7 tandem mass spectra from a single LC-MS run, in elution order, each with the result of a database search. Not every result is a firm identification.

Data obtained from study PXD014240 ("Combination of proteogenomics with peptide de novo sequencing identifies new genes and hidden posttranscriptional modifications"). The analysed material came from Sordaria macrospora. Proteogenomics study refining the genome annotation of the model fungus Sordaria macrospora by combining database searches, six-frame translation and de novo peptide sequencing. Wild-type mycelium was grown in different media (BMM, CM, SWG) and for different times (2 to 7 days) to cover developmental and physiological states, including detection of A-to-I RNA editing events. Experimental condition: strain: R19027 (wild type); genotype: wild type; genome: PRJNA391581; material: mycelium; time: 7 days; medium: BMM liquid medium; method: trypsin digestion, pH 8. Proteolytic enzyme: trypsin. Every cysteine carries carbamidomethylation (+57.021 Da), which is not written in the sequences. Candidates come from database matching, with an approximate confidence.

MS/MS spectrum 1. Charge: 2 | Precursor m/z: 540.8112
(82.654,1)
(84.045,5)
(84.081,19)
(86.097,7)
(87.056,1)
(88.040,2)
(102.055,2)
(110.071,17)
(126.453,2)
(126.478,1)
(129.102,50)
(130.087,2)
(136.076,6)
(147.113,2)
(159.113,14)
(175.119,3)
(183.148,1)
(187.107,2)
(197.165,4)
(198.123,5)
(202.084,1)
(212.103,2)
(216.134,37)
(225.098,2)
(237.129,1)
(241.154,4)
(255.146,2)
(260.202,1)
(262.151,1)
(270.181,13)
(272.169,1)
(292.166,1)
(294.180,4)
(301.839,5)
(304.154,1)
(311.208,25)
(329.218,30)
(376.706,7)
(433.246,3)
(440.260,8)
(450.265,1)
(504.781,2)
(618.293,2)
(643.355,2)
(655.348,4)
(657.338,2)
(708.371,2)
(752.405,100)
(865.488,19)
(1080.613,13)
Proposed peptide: SKLPNTPAPR
Certainty: 99%
PTMs: none | Precursor error: -0.8 ppm | Backbone bonds with an ion: 6 of 9 | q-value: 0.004 | From protein: Uncharacterized protein (SMACR_03183, A0A8S8ZYU0) | Stretches of unproven order: S1-K2, N5-T6, P7-A8
Annotation: 752.405 y7; 216.134 b2; 329.218 b3; 311.208 b3-H2O; 84.081 imm K-NH3; 865.488 y8; 1080.613 precursor; 440.260 y4; 376.706 y7++; 86.097 imm L/I; 198.123 b2-H2O; 655.348 y6; 175.119 y1; 433.246 y8++; 212.103 int. PN; 255.146 y2-NH3; 87.056 imm N; 272.169 y2; 262.151 b5-NH3++

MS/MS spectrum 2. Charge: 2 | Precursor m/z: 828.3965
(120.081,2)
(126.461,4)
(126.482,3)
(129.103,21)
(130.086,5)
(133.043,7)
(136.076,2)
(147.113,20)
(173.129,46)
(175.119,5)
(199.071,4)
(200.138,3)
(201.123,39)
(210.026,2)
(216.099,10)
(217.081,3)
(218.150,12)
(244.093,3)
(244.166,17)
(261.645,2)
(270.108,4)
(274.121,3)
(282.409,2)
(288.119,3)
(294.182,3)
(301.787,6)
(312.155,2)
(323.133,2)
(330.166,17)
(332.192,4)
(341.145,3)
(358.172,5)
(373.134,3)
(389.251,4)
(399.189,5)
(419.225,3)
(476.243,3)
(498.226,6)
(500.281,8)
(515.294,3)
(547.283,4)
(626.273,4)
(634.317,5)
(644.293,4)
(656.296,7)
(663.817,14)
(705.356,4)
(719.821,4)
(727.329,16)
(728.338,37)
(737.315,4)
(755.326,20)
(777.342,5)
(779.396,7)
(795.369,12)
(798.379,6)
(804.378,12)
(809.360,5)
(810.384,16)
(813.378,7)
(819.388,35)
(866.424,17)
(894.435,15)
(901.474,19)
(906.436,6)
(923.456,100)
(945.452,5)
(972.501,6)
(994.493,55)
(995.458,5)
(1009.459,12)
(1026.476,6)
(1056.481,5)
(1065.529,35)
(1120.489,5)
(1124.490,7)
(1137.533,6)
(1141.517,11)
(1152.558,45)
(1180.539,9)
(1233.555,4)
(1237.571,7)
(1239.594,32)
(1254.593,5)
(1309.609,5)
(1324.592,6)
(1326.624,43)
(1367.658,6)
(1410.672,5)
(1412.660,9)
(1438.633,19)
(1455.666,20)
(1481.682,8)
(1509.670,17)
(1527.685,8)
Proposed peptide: no confident match

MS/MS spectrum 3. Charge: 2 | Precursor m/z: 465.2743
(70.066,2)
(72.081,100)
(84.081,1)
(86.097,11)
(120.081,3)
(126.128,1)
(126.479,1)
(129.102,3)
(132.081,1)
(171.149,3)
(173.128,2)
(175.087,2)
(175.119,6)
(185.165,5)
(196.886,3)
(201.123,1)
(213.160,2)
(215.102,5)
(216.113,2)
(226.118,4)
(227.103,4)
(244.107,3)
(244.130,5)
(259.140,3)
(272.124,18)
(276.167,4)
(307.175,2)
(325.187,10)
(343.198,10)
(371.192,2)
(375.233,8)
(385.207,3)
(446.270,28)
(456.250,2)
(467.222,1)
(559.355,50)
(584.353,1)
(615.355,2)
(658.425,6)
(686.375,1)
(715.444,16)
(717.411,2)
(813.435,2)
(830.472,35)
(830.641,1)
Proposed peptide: VN(+0.98)GVLAVTR
Certainty: 99%
PTMs: deamidation on N2 | Precursor error: -0.1 ppm | Backbone bonds with an ion: 8 of 8 | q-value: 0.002 | From protein: PPM-type phosphatase domain-containing protein (SMACR_12795, A0A8S8ZX56) | Stretches of unproven order: none
Annotation: 72.081 imm V; 559.355 y5; 830.472 y8; 446.270 y4; 272.124 b3; 715.444 y7; 86.097 imm L/I; 343.198 a4; 375.233 y3; 658.425 y6; 175.119 y1; 185.165 int. VL-CO; 215.102 b2; 244.130 a3; 276.167 y2; 259.140 y2-NH3; 385.207 int. N(+0.98)GVL; 371.192 b4; 213.160 int. VL; 173.128 int. VT-CO; 201.123 int. VT

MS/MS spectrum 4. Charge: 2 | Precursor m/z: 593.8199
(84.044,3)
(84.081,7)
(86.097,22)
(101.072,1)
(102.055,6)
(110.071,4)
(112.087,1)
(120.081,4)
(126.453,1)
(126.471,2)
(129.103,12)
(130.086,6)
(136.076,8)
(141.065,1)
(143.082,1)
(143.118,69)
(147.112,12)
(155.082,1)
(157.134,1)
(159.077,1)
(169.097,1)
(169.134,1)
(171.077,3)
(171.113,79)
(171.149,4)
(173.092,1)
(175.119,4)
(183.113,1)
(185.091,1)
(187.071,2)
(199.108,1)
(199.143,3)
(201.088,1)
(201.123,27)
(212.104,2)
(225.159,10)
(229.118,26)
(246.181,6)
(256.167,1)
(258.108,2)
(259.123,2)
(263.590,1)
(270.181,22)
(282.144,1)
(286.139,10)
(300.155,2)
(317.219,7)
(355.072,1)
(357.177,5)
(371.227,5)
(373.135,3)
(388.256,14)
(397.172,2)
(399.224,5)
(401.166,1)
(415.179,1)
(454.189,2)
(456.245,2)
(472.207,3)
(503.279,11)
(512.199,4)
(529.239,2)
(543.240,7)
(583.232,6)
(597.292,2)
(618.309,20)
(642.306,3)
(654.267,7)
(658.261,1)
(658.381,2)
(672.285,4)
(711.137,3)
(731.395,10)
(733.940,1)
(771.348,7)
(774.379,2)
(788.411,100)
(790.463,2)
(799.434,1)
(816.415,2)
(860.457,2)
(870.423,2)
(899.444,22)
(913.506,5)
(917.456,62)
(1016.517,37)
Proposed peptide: AVVEGLDDAAVK
Certainty: 99%
PTMs: none | Precursor error: +1.0 ppm | Backbone bonds with an ion: 10 of 11 | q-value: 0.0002 | From protein: NAD-dependent epimerase/dehydratase domain-containing protein (SMACR_06464, A0A8S8ZQG6) | Stretches of unproven order: A1-V2
Annotation: 788.411 y8; 171.113 b2; 143.118 a2; 917.456 y9; 1016.517 y10; 201.123 int. VE-CO; 229.118 int. VE; 270.181 b3; 86.097 imm L/I; 899.444 y9-H2O; 618.309 y6; 388.256 y4; 147.112 y1; 129.103 y1-H2O; 503.279 y5; 731.395 y7; 286.139 int. VEG; 84.081 imm K-NH3; 317.219 y3; 102.055 imm E; 246.181 y2; 130.086 y1-NH3; 371.227 y4-NH3; 357.177 int. DAAV; 399.224 b4; 171.149 int. VV-CO; 84.044 imm E-H2O; 373.135 int. DDAA; 199.143 int. VV; 300.155 int. EGL; 870.423 b9; 187.071 int. EG; 456.245 b5; 258.108 int. DAA; 282.144 int. EGL-H2O; 143.082 int. AA; 159.077 int. EG-CO; 415.179 int. EGLD; 401.166 int. GLDD

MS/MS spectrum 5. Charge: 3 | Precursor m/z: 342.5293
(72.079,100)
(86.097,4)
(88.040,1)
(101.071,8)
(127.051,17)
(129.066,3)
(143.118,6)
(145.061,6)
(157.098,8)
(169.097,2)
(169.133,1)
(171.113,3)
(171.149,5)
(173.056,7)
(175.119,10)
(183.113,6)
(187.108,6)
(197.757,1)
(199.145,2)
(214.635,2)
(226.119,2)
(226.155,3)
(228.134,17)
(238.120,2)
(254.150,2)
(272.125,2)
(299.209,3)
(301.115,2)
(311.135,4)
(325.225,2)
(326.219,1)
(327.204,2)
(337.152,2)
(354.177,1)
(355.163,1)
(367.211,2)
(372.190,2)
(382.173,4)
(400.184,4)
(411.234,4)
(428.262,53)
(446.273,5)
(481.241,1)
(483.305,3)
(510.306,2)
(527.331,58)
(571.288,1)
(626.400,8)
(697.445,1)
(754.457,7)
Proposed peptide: GDVGAVVGT(-18.01)IR
Certainty: 85%
PTMs: dehydration on T9 | Precursor error: -0.5 ppm | Backbone bonds with an ion: 6 of 10 | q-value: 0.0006 | From protein: Aldehyde dehydrogenase (SMACR_08869, A0A8S8ZEQ2) | Stretches of unproven order: G1-D2, G4-A5, G8-I10
Annotation: 72.079 imm V; 527.331 y5; 428.262 y4; 228.134 int. VGA; 175.119 y1; 157.098 int. VG; 626.400 y6; 101.071 int. GA-CO; 173.056 b2; 754.457 y8; 145.061 a2; 143.118 int. AV-CO; 171.149 int. VV-CO; 86.097 imm L/I; 400.184 b5; 382.173 b5-H2O; 311.135 b4-H2O; 411.234 y4-NH3; 129.066 int. GA; 171.113 int. AV; 272.125 b3; 372.190 a5; 214.635 y4++; 327.204 int. VGAV; 254.150 int. GT(-18.01)I; 510.306 y5-NH3; 199.145 int. VV; 481.241 b6-H2O; 88.040 imm D

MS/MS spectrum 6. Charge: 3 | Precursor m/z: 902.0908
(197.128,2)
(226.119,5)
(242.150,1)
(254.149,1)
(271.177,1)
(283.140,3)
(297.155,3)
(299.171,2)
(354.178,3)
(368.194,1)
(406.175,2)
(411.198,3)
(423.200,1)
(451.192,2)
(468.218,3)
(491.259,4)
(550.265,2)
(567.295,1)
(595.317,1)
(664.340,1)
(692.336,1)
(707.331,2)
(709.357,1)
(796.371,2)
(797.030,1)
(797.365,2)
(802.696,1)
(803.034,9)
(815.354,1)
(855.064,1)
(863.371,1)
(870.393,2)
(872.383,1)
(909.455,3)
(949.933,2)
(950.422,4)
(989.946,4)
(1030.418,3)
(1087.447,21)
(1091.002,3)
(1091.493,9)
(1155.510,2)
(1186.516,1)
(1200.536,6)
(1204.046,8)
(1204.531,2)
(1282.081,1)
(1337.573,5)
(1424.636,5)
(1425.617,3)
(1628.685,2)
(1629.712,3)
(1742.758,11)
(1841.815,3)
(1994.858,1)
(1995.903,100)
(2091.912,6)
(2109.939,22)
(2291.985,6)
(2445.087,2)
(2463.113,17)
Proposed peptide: AAVGPQANPGVNGFSHLGCYSEGTTGR
Certainty: 99%
PTMs: only the fixed ones | Precursor error: +1.7 ppm | Backbone bonds with an ion: 17 of 26 | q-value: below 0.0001 | From protein: WSC domain-containing protein (SMACR_04850, A0A8S8ZXU5) | Stretches of unproven order: A1-V3, P5-Q6, G13-F14, S21-E22, G23-R27
Annotation: 1995.903 y19; 2109.939 y20; 1087.447 y10; 2463.113 y24; 1742.758 y16; 1200.536 y11; 2291.985 y22-NH3; 2091.912 y20-H2O; 226.119 int. PQ; 1424.636 y13; 1337.573 y12; 989.946 y19-NH3++; 491.259 y5; 411.198 int. PQAN; 1091.002 y21++; 354.178 int. GPQA; 1030.418 y9; 297.155 int. PQA; 283.140 int. GPQ; 1841.815 y17; 870.393 y8; 707.331 y7; 2445.087 y24-H2O; 949.933 y18++; 299.171 b4; 1628.685 y15; 406.175 int. NGFS; 595.317 b7; 271.177 a4; 368.194 int. NPGV; 863.371 y16-NH3++; 709.357 b8; 254.149 int. VGP; 692.336 b8-NH3; 242.150 b3

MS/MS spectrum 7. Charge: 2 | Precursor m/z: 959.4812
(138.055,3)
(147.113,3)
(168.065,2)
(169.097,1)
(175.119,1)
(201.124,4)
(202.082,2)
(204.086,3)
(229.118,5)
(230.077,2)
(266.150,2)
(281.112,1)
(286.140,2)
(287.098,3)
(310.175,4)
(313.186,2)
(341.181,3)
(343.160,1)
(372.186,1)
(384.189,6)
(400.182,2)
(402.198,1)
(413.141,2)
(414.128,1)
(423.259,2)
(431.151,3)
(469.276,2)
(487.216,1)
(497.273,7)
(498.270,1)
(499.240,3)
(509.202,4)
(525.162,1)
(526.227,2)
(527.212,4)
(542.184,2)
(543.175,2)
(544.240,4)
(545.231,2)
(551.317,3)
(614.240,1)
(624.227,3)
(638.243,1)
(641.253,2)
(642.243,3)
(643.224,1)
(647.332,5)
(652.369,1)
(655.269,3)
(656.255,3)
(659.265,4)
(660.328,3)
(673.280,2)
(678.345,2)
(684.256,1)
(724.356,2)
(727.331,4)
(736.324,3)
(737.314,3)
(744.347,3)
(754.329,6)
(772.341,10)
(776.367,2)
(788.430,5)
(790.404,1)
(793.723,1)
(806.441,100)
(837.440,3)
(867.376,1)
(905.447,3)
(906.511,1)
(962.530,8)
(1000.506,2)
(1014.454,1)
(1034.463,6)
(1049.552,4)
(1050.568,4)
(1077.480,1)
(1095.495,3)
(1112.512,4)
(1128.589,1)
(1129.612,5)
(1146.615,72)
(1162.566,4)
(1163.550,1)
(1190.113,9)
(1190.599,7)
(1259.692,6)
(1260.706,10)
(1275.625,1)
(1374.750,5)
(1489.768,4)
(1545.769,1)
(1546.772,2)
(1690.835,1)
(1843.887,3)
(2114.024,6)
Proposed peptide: VEGSGNN(+0.98)LPSGVPGTQLYK
Certainty: 95%
PTMs: deamidation on N7 | Precursor error: -0.1 ppm | Backbone bonds with an ion: 14 of 18 | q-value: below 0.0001 | From protein: lytic cellulose monooxygenase (C4-dehydrogenating) (SMACR_05160, A0A8S8ZQW6) | Stretches of unproven order: V1-E2, G5-N6, G11-V12, P13-G14
Annotation: 806.441 y7; 1146.615 y11; 772.341 b8; 962.530 y9; 497.273 int. PGTQL; 754.329 b8-H2O; 1259.692 y12; 384.189 int. PGTQ; 229.118 b2; 788.430 y7-H2O; 1112.512 b12; 527.212 b6-NH3; 1049.552 y10; 310.175 y2; 544.240 b6; 201.124 a2; 659.265 b7; 744.347 a8; 551.317 y4; 147.113 y1; 341.181 int. PSGV; 642.243 b7-NH3; 287.098 int. GNN(+0.98); 1095.495 b12-NH3; 286.140 b3; 641.253 b7-H2O; 1546.772 y15 13C; 526.227 b6-H2O; 400.182 int. GNN(+0.98)L; 230.077 int. NN(+0.98); 423.259 y3; 202.082 int. GSG; 1545.769 y15; 343.160 int. NN(+0.98)L; 1128.589 y11-H2O; 652.369 y5